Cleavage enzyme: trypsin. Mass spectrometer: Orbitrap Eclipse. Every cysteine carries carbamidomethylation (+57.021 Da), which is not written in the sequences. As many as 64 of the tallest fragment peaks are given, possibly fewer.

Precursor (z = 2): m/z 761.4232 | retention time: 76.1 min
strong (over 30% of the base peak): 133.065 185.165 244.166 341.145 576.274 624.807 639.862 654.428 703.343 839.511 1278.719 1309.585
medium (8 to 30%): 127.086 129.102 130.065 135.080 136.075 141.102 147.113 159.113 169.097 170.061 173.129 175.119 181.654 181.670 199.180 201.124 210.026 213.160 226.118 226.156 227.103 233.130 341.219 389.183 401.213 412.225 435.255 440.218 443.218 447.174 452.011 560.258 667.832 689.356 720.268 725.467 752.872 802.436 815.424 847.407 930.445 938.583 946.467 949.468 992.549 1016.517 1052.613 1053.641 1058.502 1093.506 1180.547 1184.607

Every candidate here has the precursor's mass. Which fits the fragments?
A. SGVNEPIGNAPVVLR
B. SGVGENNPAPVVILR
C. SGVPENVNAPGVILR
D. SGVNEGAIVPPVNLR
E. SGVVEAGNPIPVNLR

Answer: C (SGVPENVNAPGVILR). Counting the matched b and y ions gives 5 for A, 3 for B, 8 for C, 3 for D and 3 for E.

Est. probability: 99%
Labelled peaks: 639.86 -> y12^2 | 839.51 -> y8 | 1278.72 -> y12 | 654.43 -> y6 | 341.15 -> int PEN | 175.12 -> y1 | 1052.61 -> y10 | 938.58 -> y9 | 440.22 -> int VPEN | 725.47 -> y7 | 226.12 -> b3-18